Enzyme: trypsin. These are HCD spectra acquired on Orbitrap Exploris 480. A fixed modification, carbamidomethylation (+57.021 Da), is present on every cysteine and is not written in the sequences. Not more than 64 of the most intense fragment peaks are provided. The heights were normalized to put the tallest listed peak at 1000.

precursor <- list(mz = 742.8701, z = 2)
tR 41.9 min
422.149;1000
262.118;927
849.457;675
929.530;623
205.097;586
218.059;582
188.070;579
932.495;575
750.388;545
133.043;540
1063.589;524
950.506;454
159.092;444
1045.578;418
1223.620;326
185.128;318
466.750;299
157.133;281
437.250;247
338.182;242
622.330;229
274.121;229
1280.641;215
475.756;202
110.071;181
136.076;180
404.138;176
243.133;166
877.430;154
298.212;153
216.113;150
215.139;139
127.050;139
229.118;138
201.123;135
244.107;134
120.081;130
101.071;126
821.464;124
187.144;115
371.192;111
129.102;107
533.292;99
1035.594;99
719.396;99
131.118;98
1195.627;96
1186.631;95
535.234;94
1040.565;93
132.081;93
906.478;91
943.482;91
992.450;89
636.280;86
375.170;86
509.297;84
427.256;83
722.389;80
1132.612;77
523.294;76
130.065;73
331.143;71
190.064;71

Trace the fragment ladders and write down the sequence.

In neutral form, the 2+ precursor at m/z 742.8701 has a mass of 1483.726 Da.

Reading the y ions from the C-terminus, with water plus a proton (19.018) as the start:
y1 205.097: +186.079 = W
y2 262.118: +57.021 = G
y3 422.149: +160.031 = C(+57.02)
y4 535.234: +113.085 = L/I
y5 636.280: +101.046 = T
Gap between the last y ion and the whole peptide (MH+): 848.45 = a gap of unknown composition

b series from the N-terminal end, starting value H+ (1.007):
b2 201.123: +200.116 = a gap that fits L/I + S, or T + V (order open)
b3 338.182: +137.059 = H
b4 437.250: +99.068 = V
b6 622.330: +185.080 = a gap that fits A + N, or G + Q (order open)
b7 750.388: +128.058 = Q
b8 849.457: +99.069 = V
b9 950.506: +101.049 = T
b10 1063.589: +113.083 = L/I
b11 1223.620: +160.031 = C(+57.02)
b12 1280.641: +57.021 = G
Step from the final b ion to the whole peptide (MH+ - H2O): 186.08 = W

From these steps alone: [200.116]HV[185.080]QVTLCGW. L stands for leucine or isoleucine, which have the same mass.

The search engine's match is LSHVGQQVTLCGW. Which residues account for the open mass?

- LS: calculated 200.116, observed 200.116
- GQ: calculated 185.080, observed 185.080
The peptide's calculated mass is 1483.724 Da.

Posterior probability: 99%
Assignments:
101.071: immonium Q
110.071: immonium H
133.043: immonium C(cam)
159.092: immonium W
187.144: int. TL-CO
190.064: int. CG-CO
201.123: b2
205.097: y1
215.139: int. TL
218.059: int. CG
244.107: y2-H2O
262.118: y2
274.121: int. LC
331.143: int. LCG
338.182: b3
375.170: int. TLC
404.138: y3-H2O
422.149: y3
437.250: b4
466.750: b9-H2O++
475.756: b9++
523.294: b10-H2O++
535.234: y4
622.330: b6
636.280: y5
722.389: a7
750.388: b7
821.464: a8
849.457: b8
932.495: b9-H2O
950.506: b9
1035.594: a10
1045.578: b10-H2O
1063.589: b10
1195.627: a11
1223.620: b11
1280.641: b12